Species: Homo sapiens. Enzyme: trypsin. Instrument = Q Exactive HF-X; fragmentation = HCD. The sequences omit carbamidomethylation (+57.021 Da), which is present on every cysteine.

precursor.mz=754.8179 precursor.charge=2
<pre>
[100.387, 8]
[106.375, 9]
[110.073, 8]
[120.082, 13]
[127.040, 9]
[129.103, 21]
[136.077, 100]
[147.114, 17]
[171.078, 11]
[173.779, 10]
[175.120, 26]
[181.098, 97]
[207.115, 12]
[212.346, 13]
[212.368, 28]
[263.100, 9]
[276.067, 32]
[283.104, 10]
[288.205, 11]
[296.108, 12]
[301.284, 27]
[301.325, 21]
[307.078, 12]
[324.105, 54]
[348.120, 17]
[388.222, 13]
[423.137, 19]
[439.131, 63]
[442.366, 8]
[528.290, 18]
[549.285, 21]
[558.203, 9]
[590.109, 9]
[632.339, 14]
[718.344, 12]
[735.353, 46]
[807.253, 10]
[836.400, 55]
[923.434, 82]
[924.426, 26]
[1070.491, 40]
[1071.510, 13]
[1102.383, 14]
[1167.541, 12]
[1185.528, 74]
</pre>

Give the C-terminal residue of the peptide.
It is arginine (R).

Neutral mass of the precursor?
Mass (neutral) 1507.621 Da, computed as (m/z − 1.00728) × 2.

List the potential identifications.
YCDFSTGETCIR
Probability: 99%

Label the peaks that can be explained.
136.08 = immonium Y; 923.43 = y8; 1185.53 = y10; 439.13 = b3; 836.40 = y7; 324.11 = b2; 735.35 = y6; 1070.49 = y9; 276.07 = internal-CD; 175.12 = y1; 549.29 = y4; 423.14 = internal-CDF; 120.08 = immonium F; 296.11 = a2; 288.21 = y2

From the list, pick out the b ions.
b2 and b3.

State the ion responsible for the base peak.
Identity of m/z 136.077: immonium Y - the immonium ion of tyrosine.

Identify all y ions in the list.
y1, y2, y4, y6, y7, y8, y9 and y10.

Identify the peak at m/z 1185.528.
It is y10 at m/z 1185.528: the last 10 residues (DFSTGETCIR), charge 1+.